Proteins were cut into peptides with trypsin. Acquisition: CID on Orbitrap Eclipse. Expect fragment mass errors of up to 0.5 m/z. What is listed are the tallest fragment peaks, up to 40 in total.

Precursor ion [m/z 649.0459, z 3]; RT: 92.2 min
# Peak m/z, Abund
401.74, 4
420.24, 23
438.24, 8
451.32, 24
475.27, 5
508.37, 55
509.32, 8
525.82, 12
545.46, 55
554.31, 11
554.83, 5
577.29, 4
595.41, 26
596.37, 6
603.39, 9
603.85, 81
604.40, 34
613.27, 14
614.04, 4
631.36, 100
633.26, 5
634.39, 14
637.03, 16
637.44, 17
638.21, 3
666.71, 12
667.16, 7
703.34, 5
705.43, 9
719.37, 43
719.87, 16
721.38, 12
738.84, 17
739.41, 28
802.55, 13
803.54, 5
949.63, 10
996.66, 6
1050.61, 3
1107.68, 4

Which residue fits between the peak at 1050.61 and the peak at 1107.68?
Measured gap 57.07 versus residue mass 57.02: a match to glycine (G).

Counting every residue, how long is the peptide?
Peptide length = 14 residues.

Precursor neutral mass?
1944.116 Da, obtained as 3 × (m/z − 1.00728).

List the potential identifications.
1. (tmtpro)-DVLAVFTGVSGSGK(tmtpro) - very high

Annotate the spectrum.
401.74 b5++
420.24 b1+
451.32 y1+
475.27 b6++
508.37 y2+
509.32 y2+ M+1
525.82 b7++
545.46 b8-H2O++
554.31 b8++
577.29 y3-H2O+
595.41 y3+
596.37 y3+ M+1
603.85 b9++
634.39 y4-H2O+
703.34 b4+
719.37 b12++
721.38 y5-H2O+
738.84 b13-H2O++
739.41 y5+
802.55 b5+
803.54 b5+ M+1
949.63 b6+
996.66 y8+
1050.61 b7+
1107.68 b8+

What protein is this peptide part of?
UvrABC system protein A (KY5_7435c, A0A291QLV9), residues 30 to 43.

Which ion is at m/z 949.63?
The signal at m/z 949.63 corresponds to b6+, namely the first 6 residues (DVLAVF), charge 1+.

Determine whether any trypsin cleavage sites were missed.
No.